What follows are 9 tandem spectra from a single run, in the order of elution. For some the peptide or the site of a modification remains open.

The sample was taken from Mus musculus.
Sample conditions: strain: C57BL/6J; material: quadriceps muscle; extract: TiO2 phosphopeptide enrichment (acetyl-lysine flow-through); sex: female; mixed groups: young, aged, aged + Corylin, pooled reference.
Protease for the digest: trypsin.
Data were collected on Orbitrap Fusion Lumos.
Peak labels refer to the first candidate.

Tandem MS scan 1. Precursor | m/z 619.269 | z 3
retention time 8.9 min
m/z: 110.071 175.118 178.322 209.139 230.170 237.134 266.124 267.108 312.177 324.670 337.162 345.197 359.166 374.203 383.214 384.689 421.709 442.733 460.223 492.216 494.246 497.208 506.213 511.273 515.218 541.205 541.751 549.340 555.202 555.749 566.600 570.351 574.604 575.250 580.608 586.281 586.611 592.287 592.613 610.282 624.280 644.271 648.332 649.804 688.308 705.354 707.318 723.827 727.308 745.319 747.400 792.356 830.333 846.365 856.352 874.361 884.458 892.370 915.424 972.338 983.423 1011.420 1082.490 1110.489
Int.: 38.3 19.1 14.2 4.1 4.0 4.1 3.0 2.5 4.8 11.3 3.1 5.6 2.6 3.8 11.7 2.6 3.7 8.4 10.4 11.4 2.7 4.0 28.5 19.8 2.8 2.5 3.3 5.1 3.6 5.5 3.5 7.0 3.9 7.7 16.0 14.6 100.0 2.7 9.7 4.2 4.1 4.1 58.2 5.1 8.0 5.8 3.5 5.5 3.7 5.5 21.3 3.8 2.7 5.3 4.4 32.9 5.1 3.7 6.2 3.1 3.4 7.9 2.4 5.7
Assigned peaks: 175.118 -> y1 +R; 312.177 -> y2 +H; 383.214 -> y3 +A; 511.273 -> y4 +Q; 648.332 -> y5 +H; 324.670 -> y5^2; 747.400 -> y6 +V; 374.203 -> y6^2; 884.458 -> y7 +H; 442.733 -> y7^2; 345.197 -> b1 +[TMT6plex]-D; 460.223 -> b2 +D; 575.250 -> b3 +D; 972.338 -> b6 +S[Phospho]TE; 555.202 -> b7^2 +H; 494.246 -> y4-NH3; 592.287 -> y10-H3PO4^2; 649.804 -> y11-H3PO4^2; 707.318 -> y12-H3PO4^2; 644.271 -> b4-H3PO4; 745.319 -> b5-H3PO4; 874.361 -> b6-H3PO4; 1011.420 -> b7-H3PO4; 506.213 -> b7-H3PO4^2; 1110.489 -> b8-H3PO4; 555.749 -> b8-H3PO4^2; 624.280 -> b9-H3PO4^2; 688.308 -> b10-H3PO4^2; 723.827 -> b11-H3PO4^2; 792.356 -> b12-H3PO4^2; 586.611 -> precursor-H3PO4^3; 209.139 -> HV-CO internal; 237.134 -> HV internal; 266.124 -> HQ internal; 267.108 -> EH internal; 337.162 -> HQA internal; 110.071 -> imm H; 230.170 -> intact tag
Top candidate: [TMT6plex]-DDDS[Phospho]TEHVHQAHR
P(correct): 85%
Close rivals: [TMT6plex]-DDDST[Phospho]EHVHQAHR, probability 15%
The doubt is over which residue is modified.
Taxon: Mus musculus

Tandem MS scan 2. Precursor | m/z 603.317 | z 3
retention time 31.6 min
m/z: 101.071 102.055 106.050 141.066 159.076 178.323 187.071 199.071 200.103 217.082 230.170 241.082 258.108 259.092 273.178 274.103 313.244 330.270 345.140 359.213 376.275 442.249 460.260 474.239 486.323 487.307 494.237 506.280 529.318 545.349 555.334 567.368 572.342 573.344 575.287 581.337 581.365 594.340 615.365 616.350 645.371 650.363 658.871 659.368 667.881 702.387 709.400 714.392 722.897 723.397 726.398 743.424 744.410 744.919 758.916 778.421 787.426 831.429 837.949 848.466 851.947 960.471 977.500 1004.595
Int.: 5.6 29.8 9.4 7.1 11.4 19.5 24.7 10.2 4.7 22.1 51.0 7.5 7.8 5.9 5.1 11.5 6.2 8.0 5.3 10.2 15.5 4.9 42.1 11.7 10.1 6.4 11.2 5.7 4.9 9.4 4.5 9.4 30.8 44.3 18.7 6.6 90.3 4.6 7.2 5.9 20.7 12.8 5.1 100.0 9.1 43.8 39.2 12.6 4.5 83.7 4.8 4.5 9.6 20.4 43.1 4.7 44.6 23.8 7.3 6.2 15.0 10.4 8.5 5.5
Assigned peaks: 106.050 -> y1 +S; 848.466 -> y6; 977.500 -> y7 +E; 359.213 -> b1 +[TMT6plex]-E; 460.260 -> b2 +T; 573.344 -> b3 +I; 702.387 -> b4 +E; 831.429 -> b5 +Q[Deamidated]; 960.471 -> b6 +E; 659.368 -> b7^2 +K[TMT6plex]; 723.397 -> b8^2 +Q; 758.916 -> b9^2 +A; 787.426 -> b10^2 +G; 851.947 -> b11^2 +E; 217.082 -> y2-H2O; 274.103 -> y3-H2O; 345.140 -> y4-H2O; 442.249 -> b2-H2O; 555.334 -> b3-H2O; 650.363 -> b7-H2O^2; 714.392 -> b8-H2O^2; 778.421 -> b10-H2O^2; 545.349 -> a3; 159.076 -> GE-CO internal; 187.071 -> GE internal; 200.103 -> QA internal; 241.082 -> EQ[Deamidated]-H2O internal; 258.108 -> AGE internal; 259.092 -> EQ[Deamidated] internal; 486.323 -> K[TMT6plex]Q internal; 487.307 -> EK[TMT6plex] internal; 615.365 -> EK[TMT6plex]Q internal; 616.350 -> Q[Deamidated]EK[TMT6plex] internal; 744.410 -> Q[Deamidated]EK[TMT6plex]Q internal; 101.071 -> imm Q; 102.055 -> imm E; 230.170 -> intact tag
Top candidate: [TMT6plex]-ETIEQ[Deamidated]EK[TMT6plex]QAGES
P(correct): 99%
Close rivals: n/a
Taxon: Mus musculus

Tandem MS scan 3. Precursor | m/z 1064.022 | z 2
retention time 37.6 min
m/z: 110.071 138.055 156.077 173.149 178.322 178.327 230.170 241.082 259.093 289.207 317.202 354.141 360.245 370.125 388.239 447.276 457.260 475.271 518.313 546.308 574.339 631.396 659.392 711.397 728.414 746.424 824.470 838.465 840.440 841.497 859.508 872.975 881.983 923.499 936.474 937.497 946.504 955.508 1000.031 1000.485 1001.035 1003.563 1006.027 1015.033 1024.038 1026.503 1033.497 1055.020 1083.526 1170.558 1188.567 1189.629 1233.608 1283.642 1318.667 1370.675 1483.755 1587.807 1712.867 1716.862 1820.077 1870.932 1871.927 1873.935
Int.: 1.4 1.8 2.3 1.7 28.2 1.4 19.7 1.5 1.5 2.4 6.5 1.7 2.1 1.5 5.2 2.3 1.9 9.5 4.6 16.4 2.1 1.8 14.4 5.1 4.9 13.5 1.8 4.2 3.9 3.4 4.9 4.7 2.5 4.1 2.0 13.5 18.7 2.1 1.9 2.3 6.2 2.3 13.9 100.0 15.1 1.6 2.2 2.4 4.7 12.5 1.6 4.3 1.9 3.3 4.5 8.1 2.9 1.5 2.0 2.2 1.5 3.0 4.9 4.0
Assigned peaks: 156.077 -> y1 +H; 317.202 -> b1 +[TMT6plex]-S; 388.239 -> b2 +A; 475.271 -> b3 +S; 546.308 -> b4 +A; 659.392 -> b5 +L; 746.424 -> b6 +S; 859.508 -> b7 +I; 1003.563 -> b9 +SG; 1189.629 -> b11 +GE; 1318.667 -> b12 +E; 838.465 -> b13^2 +K[TMT6plex]; 354.141 -> y3-H3PO4; 711.397 -> y4-H3PO4; 840.440 -> y5-H3PO4; 1026.503 -> y7-H3PO4; 1083.526 -> y8-H3PO4; 1170.558 -> y9-H3PO4; 1283.642 -> y10-H3PO4; 1370.675 -> y11-H3PO4; 1483.755 -> y12-H3PO4; 1712.867 -> y15-H3PO4; 457.260 -> b3-H2O; 728.414 -> b6-H2O; 841.497 -> b7-H2O; 872.975 -> b14-H3PO4^2; 937.497 -> b15-H3PO4^2; 289.207 -> a1; 360.245 -> a2; 447.276 -> a3; 518.313 -> a4; 631.396 -> a5; 1015.033 -> precursor-H3PO4^2; 1055.020 -> precursor-H2O^2; 241.082 -> EE-H2O internal; 259.093 -> EE internal; 110.071 -> imm H; 230.170 -> intact tag
Top candidate: [TMT6plex]-SASALSISGGEEK[TMT6plex]S[Phospho]EH
P(correct): 99%
Close rivals: n/a

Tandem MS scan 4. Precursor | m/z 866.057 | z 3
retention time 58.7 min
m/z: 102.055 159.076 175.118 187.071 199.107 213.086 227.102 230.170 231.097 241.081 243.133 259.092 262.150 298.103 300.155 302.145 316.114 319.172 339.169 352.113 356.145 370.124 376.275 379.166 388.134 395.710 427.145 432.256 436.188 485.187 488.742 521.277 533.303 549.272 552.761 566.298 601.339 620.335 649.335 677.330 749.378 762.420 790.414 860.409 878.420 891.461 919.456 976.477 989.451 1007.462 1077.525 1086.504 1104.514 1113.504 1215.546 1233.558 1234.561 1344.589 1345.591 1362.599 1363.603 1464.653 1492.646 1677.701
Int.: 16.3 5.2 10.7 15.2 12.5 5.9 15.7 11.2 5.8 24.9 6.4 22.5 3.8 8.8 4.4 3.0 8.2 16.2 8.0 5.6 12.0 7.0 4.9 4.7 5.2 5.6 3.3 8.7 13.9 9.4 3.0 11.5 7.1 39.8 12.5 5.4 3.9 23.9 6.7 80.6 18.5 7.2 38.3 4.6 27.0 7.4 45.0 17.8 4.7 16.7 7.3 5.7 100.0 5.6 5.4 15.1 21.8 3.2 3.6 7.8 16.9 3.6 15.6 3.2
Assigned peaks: 175.118 -> y1 +R; 262.150 -> y2 +S; 319.172 -> y3 +G; 432.256 -> y4 +L; 533.303 -> y5 +T; 620.335 -> y6 +S; 749.378 -> y7 +E; 878.420 -> y8 +E; 1007.462 -> y9 +E; 1104.514 -> y10 +P; 552.761 -> y10^2; 1233.558 -> y11 +E; 1362.599 -> y12 +E; 1677.701 -> y15 +GEE; 379.166 -> b1 +[TMT6plex]-C[Methylthio]; 436.188 -> b2 +G; 549.272 -> b3 +I; 677.330 -> b4 +Q; 790.414 -> b5 +L; 919.456 -> b6 +E; 976.477 -> b7 +G; 1234.561 -> b9 +EE; 1363.603 -> b10 +E; 1492.646 -> b11 +E; 302.145 -> y3-NH3; 860.409 -> y8-H2O; 989.451 -> y9-H2O; 1086.504 -> y10-H2O; 1215.546 -> y11-H2O; 1344.589 -> y12-H2O; 1345.591 -> b10-H2O; 521.277 -> a3; 649.335 -> a4; 762.420 -> a5; 891.461 -> a6; 1464.653 -> a11; 159.076 -> EG-CO internal; 187.071 -> EG internal; 199.107 -> EP-CO internal; 227.102 -> EP internal; 231.097 -> EE-CO internal; 241.081 -> EE-H2O internal; 243.133 -> LE internal; 259.092 -> EE internal; 298.103 -> EGE-H2O internal; 300.155 -> LEG internal; 316.114 -> EGE internal; 356.145 -> EEP internal; 370.124 -> EEE-H2O internal; 388.134 -> EEE internal; 485.187 -> EEEP internal; 102.055 -> imm E; 230.170 -> intact tag
Top candidate: [TMT6plex]-C[Methylthio]GIQLEGEEEEPEEESTLGSR
P(correct): 99%
Close rivals: n/a
Taxon: Mus musculus

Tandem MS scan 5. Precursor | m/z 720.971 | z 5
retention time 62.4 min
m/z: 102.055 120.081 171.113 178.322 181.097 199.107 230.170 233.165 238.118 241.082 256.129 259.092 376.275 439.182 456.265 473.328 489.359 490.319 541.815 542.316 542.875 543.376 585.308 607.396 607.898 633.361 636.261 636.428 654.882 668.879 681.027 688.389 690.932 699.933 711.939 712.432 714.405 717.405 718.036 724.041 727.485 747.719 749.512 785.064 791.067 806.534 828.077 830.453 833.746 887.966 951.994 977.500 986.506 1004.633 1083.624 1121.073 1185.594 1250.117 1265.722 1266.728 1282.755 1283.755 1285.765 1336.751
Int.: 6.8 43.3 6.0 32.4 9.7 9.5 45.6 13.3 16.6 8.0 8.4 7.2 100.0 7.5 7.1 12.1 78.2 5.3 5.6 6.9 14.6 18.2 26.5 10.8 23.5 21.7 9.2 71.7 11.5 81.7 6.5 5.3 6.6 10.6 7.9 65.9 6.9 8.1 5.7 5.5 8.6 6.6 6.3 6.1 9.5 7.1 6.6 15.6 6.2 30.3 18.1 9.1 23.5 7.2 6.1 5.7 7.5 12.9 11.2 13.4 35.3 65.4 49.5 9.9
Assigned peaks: 376.275 -> y1 +K[TMT6plex]; 489.359 -> y2 +L; 636.428 -> y3 +F; 749.512 -> y4 +I; 806.534 -> y5 +G; 1004.633 -> y7 +PT; 456.265 -> b2 +[TMT6plex]-PE; 585.308 -> b3 +E; 1265.722 -> b7; 633.361 -> b7^2; 1336.751 -> b8 +A; 668.879 -> b8^2; 717.405 -> b9^2 +P; 830.453 -> b11^2 +PE; 887.966 -> b12^2 +D; 951.994 -> b13^2 +Q; 986.506 -> b14-H3PO4^2; 1121.073 -> b17-H3PO4^2; 1185.594 -> b18-H3PO4^2; 1250.117 -> b19-H3PO4^2; 171.113 -> GI internal; 181.097 -> PT-H2O internal; 199.107 -> PT internal; 238.118 -> PTG-H2O internal; 241.082 -> EE-H2O internal; 256.129 -> PTG internal; 259.092 -> EE internal; 439.182 -> PPED internal; 102.055 -> imm E; 120.081 -> imm F; 230.170 -> intact tag; 1266.728 -> b7 13C
Top candidate: [TMT6plex]-PEEPPK[TMT6plex]EAPPEDQS[Phospho]PTAEEPTGIFLK[TMT6plex]
P(correct): 98%
Close rivals: n/a
Taxon: Mus musculus

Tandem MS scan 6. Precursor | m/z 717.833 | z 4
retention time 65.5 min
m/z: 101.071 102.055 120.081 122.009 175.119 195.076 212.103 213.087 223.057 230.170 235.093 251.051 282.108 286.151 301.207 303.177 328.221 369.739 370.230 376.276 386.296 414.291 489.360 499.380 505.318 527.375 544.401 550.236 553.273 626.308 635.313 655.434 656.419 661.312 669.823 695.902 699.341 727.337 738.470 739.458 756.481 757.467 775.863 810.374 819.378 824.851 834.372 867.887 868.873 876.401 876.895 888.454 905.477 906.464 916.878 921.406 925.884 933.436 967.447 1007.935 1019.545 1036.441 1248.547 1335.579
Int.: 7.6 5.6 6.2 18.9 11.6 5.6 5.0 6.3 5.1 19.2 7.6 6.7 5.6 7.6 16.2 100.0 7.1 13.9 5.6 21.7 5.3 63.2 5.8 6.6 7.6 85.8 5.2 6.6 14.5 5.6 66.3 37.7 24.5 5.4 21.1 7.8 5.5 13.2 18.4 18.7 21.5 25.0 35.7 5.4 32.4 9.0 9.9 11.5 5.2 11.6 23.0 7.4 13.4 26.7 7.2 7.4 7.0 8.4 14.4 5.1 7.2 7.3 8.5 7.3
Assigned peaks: 175.119 -> y1 +R; 303.177 -> y2 +Q; 635.313 -> y11^2; 824.851 -> y14^2 +PDS[Phospho]; 550.236 -> y14^3; 301.207 -> b1 +[TMT6plex]-A; 414.291 -> b2 +L; 527.375 -> b3 +I; 655.434 -> b4 +Q; 756.481 -> b5 +T; 905.477 -> b6 +C[Methylthio]; 286.151 -> y2-NH3; 699.341 -> y6-H2O; 626.308 -> y11-H2O^2; 669.823 -> y12-H3PO4^2; 727.337 -> y13-H3PO4^2; 775.863 -> y14-H3PO4^2; 819.378 -> y15-H3PO4^2; 876.401 -> y16-H3PO4^2; 916.878 -> y16-NH3^2; 738.470 -> b5-H2O; 739.458 -> b5-NH3; 888.454 -> b6-NH3; 386.296 -> a2; 499.380 -> a3; 213.087 -> PD internal; 223.057 -> TC[Methylthio]-CO internal; 251.051 -> TC[Methylthio] internal; 553.273 -> PPRSD internal; 101.071 -> imm Q; 230.170 -> intact tag; 876.895 -> y16-H3PO4^2 13C
Top candidate: [TMT6plex]-ALIQTC[Methylthio]LNSPDS[Phospho]PPRSDPTTDQR with an M+1 precursor
P(correct): 90%
Close rivals: n/a
Taxon: Mus musculus

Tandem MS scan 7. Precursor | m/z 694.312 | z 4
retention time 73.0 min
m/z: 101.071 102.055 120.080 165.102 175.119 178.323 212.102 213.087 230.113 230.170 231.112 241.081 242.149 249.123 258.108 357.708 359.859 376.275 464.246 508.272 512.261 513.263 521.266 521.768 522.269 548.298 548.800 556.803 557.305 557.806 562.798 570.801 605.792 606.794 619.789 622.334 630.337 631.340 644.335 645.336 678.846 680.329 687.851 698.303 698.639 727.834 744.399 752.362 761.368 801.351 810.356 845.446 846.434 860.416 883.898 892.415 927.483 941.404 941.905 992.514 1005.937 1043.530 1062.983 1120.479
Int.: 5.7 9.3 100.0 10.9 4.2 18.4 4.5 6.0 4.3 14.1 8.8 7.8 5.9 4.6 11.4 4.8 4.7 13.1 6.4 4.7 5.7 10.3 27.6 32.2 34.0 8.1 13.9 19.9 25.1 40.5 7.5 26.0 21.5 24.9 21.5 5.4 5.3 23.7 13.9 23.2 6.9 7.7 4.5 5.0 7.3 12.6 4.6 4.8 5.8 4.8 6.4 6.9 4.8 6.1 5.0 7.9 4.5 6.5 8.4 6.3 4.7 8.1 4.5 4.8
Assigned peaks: 357.708 -> b5^2; 619.789 -> b10^2; 810.356 -> b13^2 +FSM[Oxidation]; 883.898 -> b14^2 +F; 941.404 -> b15^2 +D; 927.483 -> b8-H3PO4; 464.246 -> b8-H3PO4^2; 521.266 -> b9-H3PO4^2; 570.801 -> b10-H3PO4^2; 644.335 -> b11-H3PO4^2; 687.851 -> b12-H3PO4^2; 727.834 -> b12-H2O^2; 761.368 -> b13-H3PO4^2; 801.351 -> b13-H2O^2; 892.415 -> b15-H3PO4^2; 258.108 -> GAE internal; 101.071 -> imm Q; 102.055 -> imm E; 120.080 -> imm F; 230.170 -> intact tag; 521.768 -> b9-H3PO4^2 13C; 522.269 -> b9-H3PO4^2 13C2; 941.905 -> b15^2 13C
Top candidate: [TMT6plex]-RAGAEGS[Phospho]SNVFSM[Oxidation]FDQTQIQEF
P(correct): 45%
Close rivals: [TMT6plex]-RAGAEGSS[Phospho]NVFSM[Oxidation]FDQTQIQEF, probability 40%
The doubt is over which residue is modified.
Taxon: Mus musculus

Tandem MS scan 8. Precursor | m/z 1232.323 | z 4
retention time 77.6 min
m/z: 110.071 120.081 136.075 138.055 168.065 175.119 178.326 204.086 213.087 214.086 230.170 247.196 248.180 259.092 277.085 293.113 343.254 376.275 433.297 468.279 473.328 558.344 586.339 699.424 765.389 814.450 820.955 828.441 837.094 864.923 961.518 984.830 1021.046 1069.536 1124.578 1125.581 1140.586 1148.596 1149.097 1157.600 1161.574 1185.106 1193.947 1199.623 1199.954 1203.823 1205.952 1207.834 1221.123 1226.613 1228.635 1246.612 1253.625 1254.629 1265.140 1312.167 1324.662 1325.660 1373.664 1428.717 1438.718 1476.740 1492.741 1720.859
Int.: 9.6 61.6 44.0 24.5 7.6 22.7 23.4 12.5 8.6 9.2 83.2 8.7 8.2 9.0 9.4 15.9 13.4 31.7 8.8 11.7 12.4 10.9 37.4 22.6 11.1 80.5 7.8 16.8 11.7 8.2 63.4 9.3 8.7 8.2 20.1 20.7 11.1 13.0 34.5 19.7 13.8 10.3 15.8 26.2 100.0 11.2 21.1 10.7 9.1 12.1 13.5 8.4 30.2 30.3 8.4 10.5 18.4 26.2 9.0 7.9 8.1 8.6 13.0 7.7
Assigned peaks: 175.119 -> y1 +R; 468.279 -> y3 +HR; 765.389 -> y12^2; 343.254 -> b1 +[TMT6plex]-L; 586.339 -> b3 +NE; 699.424 -> b4 +I; 814.450 -> b5 +D; 961.518 -> b6 +F; 1124.578 -> b7 +Y; 1253.625 -> b8 +E; 1324.662 -> b9 +A; 1140.586 -> y9-H2O; 1148.596 -> y17-H3PO4^2; 1254.629 -> y19-H3PO4^2; 558.344 -> a3; 110.071 -> imm H; 120.081 -> imm F; 136.075 -> imm Y; 230.170 -> intact tag; 1125.581 -> b7 13C; 1149.097 -> y17-H3PO4^2 13C; 1325.660 -> b9 13C
Top candidate: [TMT6plex]-LNEIDFYEAFM[Oxidation]EEPMTIPDK[TMT6plex]PNS[Phospho]EEEIVSFVEEHRR with an M+2 precursor
P(correct): 50%
Close rivals: [TMT6plex]-LNEIDFYEAFM[Oxidation]EEPMTIPDK[TMT6plex]PNSEEEIVS[Phospho]FVEEHRR with an M+2 precursor, probability 20%; [TMT6plex]-LNEIDFYEAFMEEPM[Oxidation]T[Phospho]IPDK[TMT6plex]PNSEEEIVSFVEEHRR with an M+2 precursor, probability 10%; [TMT6plex]-LNEIDFYEAFM[Oxidation]EEPMT[Phospho]IPDK[TMT6plex]PNSEEEIVSFVEEHRR with an M+2 precursor, probability 10%
The doubt is over which residue is modified.
Taxon: Mus musculus

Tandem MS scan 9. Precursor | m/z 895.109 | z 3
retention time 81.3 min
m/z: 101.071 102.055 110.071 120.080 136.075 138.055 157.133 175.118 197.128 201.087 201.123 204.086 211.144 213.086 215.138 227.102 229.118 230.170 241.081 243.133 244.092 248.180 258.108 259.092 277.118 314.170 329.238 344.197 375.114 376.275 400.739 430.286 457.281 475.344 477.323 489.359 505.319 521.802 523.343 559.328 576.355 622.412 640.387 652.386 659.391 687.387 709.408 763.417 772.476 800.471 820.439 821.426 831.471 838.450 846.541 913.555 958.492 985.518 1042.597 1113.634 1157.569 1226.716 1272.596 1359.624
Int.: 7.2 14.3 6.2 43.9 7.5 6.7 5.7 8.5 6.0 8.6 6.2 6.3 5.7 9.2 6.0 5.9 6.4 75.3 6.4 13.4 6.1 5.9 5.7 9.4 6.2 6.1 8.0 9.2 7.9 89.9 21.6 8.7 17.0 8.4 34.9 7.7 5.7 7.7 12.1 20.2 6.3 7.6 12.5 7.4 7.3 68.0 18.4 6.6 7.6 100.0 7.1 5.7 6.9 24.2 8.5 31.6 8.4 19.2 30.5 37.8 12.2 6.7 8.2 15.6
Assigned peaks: 376.275 -> y1 +K[TMT6plex]; 477.323 -> y2 +T; 640.387 -> y3 +Y; 329.238 -> b1 +[TMT6plex]-V; 430.286 -> b2 +T; 559.328 -> b3 +E; 687.387 -> b4 +Q; 800.471 -> b5 +L; 913.555 -> b6 +I; 1042.597 -> b7 +E; 1113.634 -> b8 +A; 1226.716 -> b9 +I; 709.408 -> y4-H3PO4; 838.450 -> y5-H3PO4; 985.518 -> y6-H3PO4; 1157.569 -> y8-H3PO4; 659.391 -> a4; 772.476 -> a5; 201.087 -> EA internal; 201.123 -> IS internal; 215.138 -> IE-CO internal; 243.133 -> IE internal; 258.108 -> EQ internal; 277.118 -> FE internal; 314.170 -> IEA internal; 101.071 -> imm Q; 102.055 -> imm E; 120.080 -> imm F; 136.075 -> imm Y; 230.170 -> intact tag
Top candidate: [TMT6plex]-VTEQLIEAISNGDFES[Phospho]YTK[TMT6plex] with an M+1 precursor
P(correct): 95%
Close rivals: n/a
Taxon: Mus musculus